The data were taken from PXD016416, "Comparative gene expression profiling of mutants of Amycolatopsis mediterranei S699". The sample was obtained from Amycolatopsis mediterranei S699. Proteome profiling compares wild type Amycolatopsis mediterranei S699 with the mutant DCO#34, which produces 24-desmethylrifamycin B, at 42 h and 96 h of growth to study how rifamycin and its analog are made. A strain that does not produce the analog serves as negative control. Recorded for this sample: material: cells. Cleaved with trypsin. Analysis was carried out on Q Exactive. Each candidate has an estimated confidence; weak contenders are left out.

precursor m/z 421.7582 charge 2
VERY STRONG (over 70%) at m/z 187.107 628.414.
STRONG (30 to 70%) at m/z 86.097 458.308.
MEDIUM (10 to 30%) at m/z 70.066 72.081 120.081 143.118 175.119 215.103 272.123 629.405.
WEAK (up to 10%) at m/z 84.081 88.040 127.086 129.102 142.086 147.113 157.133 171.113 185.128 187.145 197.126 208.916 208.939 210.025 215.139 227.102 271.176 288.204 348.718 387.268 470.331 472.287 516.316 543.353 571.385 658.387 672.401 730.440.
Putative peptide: DVGIAVLR
ID confidence: confident
Mods: none; Mass error: -0.4 ppm; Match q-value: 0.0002; Measured neutral mass: 841.502 Da; Residues the ladder does not order: D1-V2
Fragment matches: 175.12 [y1], 288.20 [y2], 387.27 [y3], 458.31 [y4], 571.39 [y5], 628.41 [y6], 215.10 [b2], 272.12 [b3], 271.18 [y2-NH3], 88.04 [a1], 187.11 [a2], 143.12 [internal GI-CO], 157.13 [internal IA-CO], 171.11 [internal GI], 185.13 [internal IA], 72.08 [imm V], 86.10 [imm L/I]